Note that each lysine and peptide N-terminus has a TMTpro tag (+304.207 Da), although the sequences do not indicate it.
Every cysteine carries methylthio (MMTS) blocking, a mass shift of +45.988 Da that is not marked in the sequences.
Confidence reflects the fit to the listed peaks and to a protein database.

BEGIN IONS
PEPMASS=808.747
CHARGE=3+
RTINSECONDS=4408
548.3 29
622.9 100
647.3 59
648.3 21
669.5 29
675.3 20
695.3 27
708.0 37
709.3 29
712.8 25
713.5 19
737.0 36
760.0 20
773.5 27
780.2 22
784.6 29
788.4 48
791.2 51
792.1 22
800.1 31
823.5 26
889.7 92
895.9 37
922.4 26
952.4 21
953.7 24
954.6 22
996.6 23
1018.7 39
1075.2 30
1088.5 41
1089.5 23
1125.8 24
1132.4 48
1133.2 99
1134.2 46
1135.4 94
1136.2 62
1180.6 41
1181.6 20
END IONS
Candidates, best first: {"ELFEELDRPAASDEELTR": "almost certain"}
PTMs: only the fixed ones
Chemical formula: C98[13C]7H167N25[15N]2O38
Intensity explained: 41%
Observed mass: 2423.219 Da
Order not shown by the fragments: E1-E4, L6-D7, P9-A11, S12-D13
Interpreted peaks: 622.9 = y(11)(2+), 889.7 = b(13)(2+), 647.3 = y(5), 788.4 = b(11)(2+), 1180.6 = b(7), 1088.5 = y(10), 1018.7 = b(15)(2+), 737.0 = y(13)(2+), 1075.2 = b(16)(2+), 823.5 = b(4), 1125.8 = b(17)(2+), 1089.5 = y(10)+i, 648.3 = y(5)+i, 952.4 = b(5), 1181.6 = b(7)+i

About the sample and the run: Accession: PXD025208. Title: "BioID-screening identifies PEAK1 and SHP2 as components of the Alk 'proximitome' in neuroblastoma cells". The material is from Homo sapiens. Sample conditions: strain: neuroblastoma cell line expressing inducible ALK-BirA*; material: cells; extract: streptavidin pull-down of biotinylated proteins. Protease for the digest: trypsin. MS2 spectra: CID, acquired on Orbitrap Fusion Lumos. Fragment tolerance: 0.5 m/z.